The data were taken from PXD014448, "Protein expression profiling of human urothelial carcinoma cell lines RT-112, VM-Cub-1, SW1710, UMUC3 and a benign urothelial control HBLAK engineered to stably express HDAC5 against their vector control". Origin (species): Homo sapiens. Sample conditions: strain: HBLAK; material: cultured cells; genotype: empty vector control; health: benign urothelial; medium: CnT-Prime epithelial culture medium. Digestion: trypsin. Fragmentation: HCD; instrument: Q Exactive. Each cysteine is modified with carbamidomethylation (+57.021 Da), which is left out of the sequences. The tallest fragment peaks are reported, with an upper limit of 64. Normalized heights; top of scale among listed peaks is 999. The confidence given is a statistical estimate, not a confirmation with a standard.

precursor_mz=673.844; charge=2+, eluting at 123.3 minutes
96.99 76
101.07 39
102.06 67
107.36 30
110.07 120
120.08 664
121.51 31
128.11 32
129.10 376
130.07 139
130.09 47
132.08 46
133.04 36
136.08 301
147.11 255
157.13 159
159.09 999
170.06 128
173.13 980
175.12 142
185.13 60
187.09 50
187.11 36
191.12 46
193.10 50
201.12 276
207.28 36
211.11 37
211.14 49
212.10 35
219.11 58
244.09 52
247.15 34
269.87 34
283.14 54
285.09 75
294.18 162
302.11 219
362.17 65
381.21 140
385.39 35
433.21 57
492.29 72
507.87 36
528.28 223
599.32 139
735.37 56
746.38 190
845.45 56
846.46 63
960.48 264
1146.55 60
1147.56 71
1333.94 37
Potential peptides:
1. SLWDVFAFSFK, 0.99
Elemental formula: C68H91N13O16
Matched intensity: 70%
Cleavages seen: 9 of 10
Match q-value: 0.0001
Neutral mass: 1345.673 Da
Explained peaks:
120.08	imm(F)
129.10	y1-H2O
130.09	y1-NH3
147.11	y1
159.09	imm(W)
173.13	a2
191.12	int. FA-CO
201.12	b2
219.11	int. FA
247.15	int. VF
294.18	y2
302.11	int. WD
362.17	int. DVF
381.21	y3
433.21	int. DVFA
528.28	y4
599.32	y5
746.38	y6
845.45	y7
960.48	y8
1146.55	y9